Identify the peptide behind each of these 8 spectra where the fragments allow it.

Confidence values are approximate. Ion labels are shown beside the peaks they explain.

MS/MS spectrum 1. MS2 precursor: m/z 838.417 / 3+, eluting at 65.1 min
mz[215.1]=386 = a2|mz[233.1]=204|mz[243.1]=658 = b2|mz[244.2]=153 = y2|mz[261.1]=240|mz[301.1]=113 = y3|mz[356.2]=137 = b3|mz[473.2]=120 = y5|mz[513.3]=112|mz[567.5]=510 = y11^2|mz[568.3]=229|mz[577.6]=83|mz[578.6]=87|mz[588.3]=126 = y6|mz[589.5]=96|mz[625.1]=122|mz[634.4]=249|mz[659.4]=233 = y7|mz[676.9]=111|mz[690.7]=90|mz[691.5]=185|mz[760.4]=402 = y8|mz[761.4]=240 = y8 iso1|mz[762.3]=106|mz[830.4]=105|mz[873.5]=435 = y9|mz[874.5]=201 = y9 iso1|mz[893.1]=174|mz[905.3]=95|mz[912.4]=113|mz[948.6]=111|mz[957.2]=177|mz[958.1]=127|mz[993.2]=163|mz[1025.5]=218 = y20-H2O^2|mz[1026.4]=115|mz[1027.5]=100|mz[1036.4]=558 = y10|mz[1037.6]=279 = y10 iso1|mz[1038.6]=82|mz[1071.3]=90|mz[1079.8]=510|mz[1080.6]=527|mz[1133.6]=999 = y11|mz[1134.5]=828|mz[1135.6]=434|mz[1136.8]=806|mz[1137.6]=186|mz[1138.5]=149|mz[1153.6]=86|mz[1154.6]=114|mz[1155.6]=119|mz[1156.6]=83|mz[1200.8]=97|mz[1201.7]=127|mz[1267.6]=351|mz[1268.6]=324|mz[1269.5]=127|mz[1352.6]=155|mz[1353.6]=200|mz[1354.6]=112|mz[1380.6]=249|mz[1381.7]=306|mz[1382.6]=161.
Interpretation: IELSSSMSTDVNLPYITADATGPK isolated at M+3
Probability correct: 85%
Close rivals: -
Theoretical neutral mass: 2509.2258 Da
Cleavages seen: 11 of 23
Residues the ladder does not order: I1-E2, S4-L13, A20-T21, P23-K24

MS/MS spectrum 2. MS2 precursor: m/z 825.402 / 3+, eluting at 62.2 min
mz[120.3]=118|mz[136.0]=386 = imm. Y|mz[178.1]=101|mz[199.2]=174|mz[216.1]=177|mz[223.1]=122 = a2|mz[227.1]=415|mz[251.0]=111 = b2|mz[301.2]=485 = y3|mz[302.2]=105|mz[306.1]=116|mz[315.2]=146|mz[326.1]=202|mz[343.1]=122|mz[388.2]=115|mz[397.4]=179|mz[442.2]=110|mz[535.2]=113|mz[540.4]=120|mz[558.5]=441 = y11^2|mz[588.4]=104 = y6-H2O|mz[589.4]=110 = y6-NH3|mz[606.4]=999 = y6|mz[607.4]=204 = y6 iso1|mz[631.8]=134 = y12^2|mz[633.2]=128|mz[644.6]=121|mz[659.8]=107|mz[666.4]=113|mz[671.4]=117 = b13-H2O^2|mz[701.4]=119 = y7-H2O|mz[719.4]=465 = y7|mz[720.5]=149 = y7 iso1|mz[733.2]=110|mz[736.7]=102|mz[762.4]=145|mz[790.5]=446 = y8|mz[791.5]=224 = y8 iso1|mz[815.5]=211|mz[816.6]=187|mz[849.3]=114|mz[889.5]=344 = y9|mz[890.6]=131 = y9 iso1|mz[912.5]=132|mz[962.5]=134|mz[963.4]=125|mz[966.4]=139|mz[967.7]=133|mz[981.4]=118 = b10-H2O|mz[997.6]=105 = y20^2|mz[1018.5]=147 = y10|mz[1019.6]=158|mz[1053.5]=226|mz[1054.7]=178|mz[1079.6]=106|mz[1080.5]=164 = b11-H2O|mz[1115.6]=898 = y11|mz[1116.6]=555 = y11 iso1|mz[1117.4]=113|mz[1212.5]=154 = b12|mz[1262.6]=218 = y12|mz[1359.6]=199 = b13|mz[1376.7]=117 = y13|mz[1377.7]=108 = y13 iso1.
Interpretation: YSDN(deam)GTSVSSVNFPEVALPAHPGK
Probability correct: 70%
Close rivals: YSDNGTSVSSVNFPEVALPAHPGK isolated at M+1 (confidence 20%); YSDNGTSVSSVN(deam)FPEVALPAHPGK (confidence 5%)

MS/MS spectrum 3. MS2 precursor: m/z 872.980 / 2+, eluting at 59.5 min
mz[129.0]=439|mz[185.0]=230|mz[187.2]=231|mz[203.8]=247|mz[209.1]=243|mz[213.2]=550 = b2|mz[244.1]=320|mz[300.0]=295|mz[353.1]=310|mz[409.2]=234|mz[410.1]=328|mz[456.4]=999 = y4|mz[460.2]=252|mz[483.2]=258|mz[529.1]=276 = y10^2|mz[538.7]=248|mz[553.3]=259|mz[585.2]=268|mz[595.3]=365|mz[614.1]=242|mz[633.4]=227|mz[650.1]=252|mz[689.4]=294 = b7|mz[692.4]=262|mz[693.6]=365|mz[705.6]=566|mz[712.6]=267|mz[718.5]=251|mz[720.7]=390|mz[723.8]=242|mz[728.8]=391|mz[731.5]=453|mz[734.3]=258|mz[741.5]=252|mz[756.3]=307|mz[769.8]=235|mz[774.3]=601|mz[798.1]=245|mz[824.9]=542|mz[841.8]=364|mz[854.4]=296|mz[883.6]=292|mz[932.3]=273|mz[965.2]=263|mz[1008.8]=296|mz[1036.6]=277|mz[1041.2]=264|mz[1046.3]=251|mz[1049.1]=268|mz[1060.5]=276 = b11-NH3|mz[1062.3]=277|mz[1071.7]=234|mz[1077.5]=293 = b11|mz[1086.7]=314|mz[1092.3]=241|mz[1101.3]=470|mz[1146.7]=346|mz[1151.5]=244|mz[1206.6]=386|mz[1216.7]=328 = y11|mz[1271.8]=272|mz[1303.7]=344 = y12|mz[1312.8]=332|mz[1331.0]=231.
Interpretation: IVSAASC(cam)TTN(deam)AIVPVLK
Probability correct: 90%
Close rivals: -
Theoretical neutral mass: 1743.9441 Da
Cleavages seen: 6 of 16
Residues the ladder does not order: I1-V2, S3-A5, T8-A11, I12-V13, P14-K17

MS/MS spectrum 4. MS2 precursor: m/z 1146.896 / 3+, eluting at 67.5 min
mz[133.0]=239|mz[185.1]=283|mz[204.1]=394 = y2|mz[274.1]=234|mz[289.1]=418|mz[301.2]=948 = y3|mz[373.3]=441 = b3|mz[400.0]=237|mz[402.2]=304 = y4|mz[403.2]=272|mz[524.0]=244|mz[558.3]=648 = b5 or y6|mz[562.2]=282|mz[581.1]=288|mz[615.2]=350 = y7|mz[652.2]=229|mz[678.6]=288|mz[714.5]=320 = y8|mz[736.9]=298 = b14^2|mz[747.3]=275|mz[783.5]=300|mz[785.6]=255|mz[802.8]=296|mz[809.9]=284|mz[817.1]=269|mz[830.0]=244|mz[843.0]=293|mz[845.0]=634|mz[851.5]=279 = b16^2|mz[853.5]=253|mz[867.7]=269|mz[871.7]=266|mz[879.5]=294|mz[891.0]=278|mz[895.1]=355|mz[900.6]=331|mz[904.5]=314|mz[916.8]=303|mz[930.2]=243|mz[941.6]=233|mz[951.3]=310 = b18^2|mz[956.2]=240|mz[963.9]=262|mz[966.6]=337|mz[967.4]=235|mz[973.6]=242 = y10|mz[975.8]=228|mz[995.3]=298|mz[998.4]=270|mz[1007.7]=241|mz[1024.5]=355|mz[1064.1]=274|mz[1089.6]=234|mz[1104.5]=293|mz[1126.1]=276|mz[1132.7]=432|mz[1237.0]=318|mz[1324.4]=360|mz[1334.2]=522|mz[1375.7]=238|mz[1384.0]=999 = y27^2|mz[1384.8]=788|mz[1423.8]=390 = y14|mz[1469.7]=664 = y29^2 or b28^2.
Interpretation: VIC(cam)QGITGSQGSFHTQQ(deam)AIEYGTKMVGGVTPGK isolated at M+1
Probability correct: 40%
Close rivals: VIC(cam)QGITGSQGSFHTQ(deam)QAIEYGTKMVGGVTPGK isolated at M+1 (confidence 25%); VIC(cam)QGITGSQ(deam)GSFHTQQAIEYGTKMVGGVTPGK isolated at M+1 (confidence 10%); VIC(cam)Q(deam)GITGSQGSFHTQQAIEYGTKMVGGVTPGK isolated at M+1 (confidence 10%)

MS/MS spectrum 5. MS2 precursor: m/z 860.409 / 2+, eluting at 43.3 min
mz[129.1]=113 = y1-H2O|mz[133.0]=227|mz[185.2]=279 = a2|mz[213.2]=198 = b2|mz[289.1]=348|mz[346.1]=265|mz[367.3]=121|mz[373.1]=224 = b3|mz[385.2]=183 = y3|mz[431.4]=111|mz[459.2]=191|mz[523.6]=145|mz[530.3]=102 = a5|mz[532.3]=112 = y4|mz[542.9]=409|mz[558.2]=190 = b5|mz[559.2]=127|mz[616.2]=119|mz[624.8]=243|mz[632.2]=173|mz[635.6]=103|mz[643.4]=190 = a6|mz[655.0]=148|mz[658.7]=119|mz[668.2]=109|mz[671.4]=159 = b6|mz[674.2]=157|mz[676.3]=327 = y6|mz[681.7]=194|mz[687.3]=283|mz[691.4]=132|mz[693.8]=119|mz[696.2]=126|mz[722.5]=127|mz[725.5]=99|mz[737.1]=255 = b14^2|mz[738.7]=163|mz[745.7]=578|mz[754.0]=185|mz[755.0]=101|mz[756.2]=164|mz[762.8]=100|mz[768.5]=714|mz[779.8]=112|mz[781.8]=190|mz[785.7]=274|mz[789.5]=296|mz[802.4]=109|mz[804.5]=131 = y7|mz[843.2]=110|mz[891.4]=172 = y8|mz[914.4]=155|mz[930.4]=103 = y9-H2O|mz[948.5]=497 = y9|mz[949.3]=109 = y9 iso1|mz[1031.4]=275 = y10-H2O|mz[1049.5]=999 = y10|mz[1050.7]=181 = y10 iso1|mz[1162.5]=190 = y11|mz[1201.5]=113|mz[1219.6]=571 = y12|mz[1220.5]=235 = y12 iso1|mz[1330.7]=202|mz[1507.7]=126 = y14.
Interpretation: VIC(cam)QGITGSQGSFHTQ
Probability correct: 99%
Close rivals: -
Theoretical neutral mass: 1718.8046 Da
Cleavages seen: 12 of 15
Residues the ladder does not order: V1-I2, G11-S12, T15-Q16

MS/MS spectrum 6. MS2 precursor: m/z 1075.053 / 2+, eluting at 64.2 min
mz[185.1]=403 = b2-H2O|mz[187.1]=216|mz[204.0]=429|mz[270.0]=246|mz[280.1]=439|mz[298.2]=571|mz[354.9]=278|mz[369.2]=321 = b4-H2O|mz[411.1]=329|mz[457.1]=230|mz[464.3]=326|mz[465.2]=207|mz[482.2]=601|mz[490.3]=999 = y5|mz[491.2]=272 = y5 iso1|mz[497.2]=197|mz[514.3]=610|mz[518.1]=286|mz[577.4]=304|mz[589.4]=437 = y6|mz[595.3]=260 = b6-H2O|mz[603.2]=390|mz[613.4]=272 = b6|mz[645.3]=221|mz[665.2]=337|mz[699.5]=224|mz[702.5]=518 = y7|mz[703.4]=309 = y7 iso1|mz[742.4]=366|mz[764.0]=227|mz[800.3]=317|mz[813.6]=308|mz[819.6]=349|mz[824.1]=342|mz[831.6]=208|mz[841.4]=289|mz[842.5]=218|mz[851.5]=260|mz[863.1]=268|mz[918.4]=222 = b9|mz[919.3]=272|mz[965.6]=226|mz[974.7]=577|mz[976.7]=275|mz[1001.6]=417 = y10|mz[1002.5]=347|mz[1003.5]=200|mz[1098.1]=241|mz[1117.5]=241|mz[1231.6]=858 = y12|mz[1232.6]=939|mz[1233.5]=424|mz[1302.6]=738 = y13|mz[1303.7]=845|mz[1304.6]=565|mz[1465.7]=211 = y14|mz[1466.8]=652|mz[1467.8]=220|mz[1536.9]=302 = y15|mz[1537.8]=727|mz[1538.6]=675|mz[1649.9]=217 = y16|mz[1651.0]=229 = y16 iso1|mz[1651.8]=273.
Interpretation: TTPSIIAYAN(deam)DGEILVGQSAK
Probability correct: 65%
Close rivals: -

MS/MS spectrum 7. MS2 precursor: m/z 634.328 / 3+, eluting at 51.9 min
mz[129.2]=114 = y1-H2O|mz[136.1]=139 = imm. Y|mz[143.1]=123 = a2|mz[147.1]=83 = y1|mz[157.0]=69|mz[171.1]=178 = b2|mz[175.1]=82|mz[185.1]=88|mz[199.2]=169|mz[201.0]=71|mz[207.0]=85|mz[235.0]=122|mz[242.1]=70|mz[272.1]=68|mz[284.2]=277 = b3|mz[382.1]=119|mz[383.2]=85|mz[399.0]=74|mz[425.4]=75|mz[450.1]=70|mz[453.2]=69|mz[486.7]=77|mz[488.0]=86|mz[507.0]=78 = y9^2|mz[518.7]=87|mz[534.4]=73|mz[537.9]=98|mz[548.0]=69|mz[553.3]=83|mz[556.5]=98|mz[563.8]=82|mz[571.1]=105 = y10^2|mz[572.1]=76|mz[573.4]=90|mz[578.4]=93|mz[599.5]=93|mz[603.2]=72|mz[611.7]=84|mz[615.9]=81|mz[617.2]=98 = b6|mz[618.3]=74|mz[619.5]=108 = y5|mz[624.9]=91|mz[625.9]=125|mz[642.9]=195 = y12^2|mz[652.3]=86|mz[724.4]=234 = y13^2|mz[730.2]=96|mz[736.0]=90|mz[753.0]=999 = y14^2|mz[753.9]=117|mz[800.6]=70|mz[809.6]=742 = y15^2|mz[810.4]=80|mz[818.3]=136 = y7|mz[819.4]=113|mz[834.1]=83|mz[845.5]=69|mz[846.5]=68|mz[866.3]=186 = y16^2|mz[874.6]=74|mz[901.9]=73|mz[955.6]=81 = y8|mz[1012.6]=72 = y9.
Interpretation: VAIIGYGSQGHAQAC(pam)NLK
Probability correct: 70%
Close rivals: -

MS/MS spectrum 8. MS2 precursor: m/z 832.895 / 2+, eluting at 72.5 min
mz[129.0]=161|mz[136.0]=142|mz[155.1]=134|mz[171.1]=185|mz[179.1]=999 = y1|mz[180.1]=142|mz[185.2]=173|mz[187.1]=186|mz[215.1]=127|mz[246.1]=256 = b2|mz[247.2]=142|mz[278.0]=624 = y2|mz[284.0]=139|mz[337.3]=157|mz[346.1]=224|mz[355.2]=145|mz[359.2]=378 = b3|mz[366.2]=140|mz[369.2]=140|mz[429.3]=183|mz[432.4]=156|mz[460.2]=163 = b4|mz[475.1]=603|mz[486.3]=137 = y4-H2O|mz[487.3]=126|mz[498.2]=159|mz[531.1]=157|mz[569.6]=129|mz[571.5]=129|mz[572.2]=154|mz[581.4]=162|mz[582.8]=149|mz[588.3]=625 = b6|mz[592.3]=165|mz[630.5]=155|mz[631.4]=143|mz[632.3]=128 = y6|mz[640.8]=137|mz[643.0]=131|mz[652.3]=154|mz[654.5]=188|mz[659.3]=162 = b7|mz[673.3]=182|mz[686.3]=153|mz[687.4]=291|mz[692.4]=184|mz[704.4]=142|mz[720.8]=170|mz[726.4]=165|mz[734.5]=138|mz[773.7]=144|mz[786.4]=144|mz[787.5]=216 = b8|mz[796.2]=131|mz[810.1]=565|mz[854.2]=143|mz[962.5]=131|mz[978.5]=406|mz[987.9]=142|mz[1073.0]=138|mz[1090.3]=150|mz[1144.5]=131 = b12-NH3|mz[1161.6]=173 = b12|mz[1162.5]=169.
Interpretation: NMITGAAQMDGAILVC(cam)
Probability correct: 99%
Close rivals: -
Theoretical neutral mass: 1663.7732 Da
Cleavages seen: 10 of 15
Residues the ladder does not order: N1-M2, G5-A6, M9-D10, G11-A12

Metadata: The peptides come from proteins digested with trypsin. The spectra come from Orbitrap Fusion, and fragmentation was by HCD. Expect fragment mass errors of up to 0.5 m/z.